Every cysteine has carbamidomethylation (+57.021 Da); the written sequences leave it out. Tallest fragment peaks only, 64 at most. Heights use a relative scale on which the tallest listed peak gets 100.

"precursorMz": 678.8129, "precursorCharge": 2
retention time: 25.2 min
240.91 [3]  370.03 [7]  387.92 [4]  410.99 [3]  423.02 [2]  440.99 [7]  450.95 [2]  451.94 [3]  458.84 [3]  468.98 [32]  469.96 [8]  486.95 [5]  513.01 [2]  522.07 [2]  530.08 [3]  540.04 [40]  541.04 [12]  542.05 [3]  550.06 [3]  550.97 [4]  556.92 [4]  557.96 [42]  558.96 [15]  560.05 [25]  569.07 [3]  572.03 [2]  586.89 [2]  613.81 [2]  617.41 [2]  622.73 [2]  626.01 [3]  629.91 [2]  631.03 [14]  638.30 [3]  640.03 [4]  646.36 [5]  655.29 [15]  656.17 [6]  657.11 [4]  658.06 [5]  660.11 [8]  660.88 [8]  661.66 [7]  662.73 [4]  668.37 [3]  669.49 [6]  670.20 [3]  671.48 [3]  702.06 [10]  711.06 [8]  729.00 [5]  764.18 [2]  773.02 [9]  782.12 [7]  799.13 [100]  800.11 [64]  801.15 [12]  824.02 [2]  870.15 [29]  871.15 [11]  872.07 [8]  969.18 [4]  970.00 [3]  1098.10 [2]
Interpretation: EEEVAPPAEEEK
Match probability: 0.99
Monoisotopic mass: 1355.6093 Da | Bond coverage: 4 of 11 | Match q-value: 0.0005 | Measured neutral mass: 1355.611 Da | Order taken from the database: P7-K12
What each peak is:
- y7, 799.13
- y7 M+1, 800.11
- b5, 557.96
- b5-H2O, 540.04
- b4-H2O, 468.98
- y8, 870.15
- b5 M+1, 558.96
- b5-H2O M+1, 541.04
- y8 M+1, 871.15
- y6, 702.06
- b4-H2O M+1, 469.96
- b3-H2O, 370.03
- y7-NH3, 782.12
- b4, 486.95
- y9, 969.18
- b2-H2O, 240.91
- a5, 530.08
- y9 M+1, 970.00

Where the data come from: The peptides come from proteins digested with trypsin. Precursor fragmentation: CID. Expect fragment mass errors of up to 0.5 m/z.